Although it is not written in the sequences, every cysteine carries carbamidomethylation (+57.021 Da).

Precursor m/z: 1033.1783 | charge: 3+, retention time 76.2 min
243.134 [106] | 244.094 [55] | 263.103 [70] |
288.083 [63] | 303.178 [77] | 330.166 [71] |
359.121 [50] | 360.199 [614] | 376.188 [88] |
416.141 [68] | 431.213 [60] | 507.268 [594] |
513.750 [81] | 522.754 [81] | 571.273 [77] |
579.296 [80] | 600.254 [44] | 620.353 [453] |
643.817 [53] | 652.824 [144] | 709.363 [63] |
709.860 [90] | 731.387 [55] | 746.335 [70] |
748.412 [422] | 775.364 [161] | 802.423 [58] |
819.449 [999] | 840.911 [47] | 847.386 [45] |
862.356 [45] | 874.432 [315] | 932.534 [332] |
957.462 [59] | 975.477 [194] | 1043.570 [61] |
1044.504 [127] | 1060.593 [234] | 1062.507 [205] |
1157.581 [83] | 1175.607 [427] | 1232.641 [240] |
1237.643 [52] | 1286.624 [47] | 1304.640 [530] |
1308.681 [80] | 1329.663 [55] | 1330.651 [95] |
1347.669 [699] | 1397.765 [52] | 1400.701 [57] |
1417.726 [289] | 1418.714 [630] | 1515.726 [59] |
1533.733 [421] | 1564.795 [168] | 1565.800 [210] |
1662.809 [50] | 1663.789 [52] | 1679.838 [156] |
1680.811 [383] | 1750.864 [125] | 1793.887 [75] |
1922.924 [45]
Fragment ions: internal LE = 243.134, internal DQ = 244.094, internal FD = 263.103, internal N(deam)GD = 288.083, y2 = 303.178, internal SLE = 330.166, internal DAN(deam)G = 359.121, y3 = 360.199, internal LFD = 376.188, internal N(deam)GDQ = 416.141, internal TSLE = 431.213, y4 = 507.268, b10-H2O 2+ = 522.754, b5 = 571.273, b11-H2O 2+ = 579.296, y5 = 620.353, b12-H2O 2+ = 643.817, b12 2+ = 652.824, b13 2+ = 709.363, y13 2+ = 709.860, y6-NH3 = 731.387, y6 = 748.412, b7 = 775.364, y7-NH3 = 802.423, y7 = 819.449, y15 2+ = 840.911, b8 = 874.432, y8 = 932.534, b9-H2O = 957.462, b9 = 975.477, y9-NH3 = 1043.570, b10-H2O = 1044.504, y9 = 1060.593, b10 = 1062.507, b11-H2O = 1157.581, b11 = 1175.607, y11 = 1232.641, b12-H2O = 1286.624, b12 = 1304.640, y12-H2O = 1329.663, y12-NH3 = 1330.651, y12 = 1347.669, b13-NH3 = 1400.701, b13 = 1417.726, y13 = 1418.714, y14-H2O = 1515.726, y14 = 1533.733, b14 = 1564.795, b14 isotope = 1565.800, y15-NH3 = 1663.789, y15 = 1680.811, b16 = 1750.864, y16 = 1793.887
Potential peptides: {"KPTEDGFVTSLELFDAN(deam)GDQIAQLFGQR": 0.98}
Mods: deamidation on N17; Molecular formula: C137H209N35O47; Error: +2.9 ppm; Explained intensity: 94%; Bonds covered: 20 of 27; From protein: Hemin-degrading factor (GPY51_01925, A0A6L9JJ53); Location: 301-328; Species: Photorhabdus laumondii; Neutral mass: 3096.513 Da; Order not fixed by the main ion series: K1-D5, G6-F7, G18-D19, Q27-R28

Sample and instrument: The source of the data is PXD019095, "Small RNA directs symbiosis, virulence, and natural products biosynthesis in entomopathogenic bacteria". The material is from Photorhabdus laumondii. The protease here was trypsin. MS used: Q Exactive.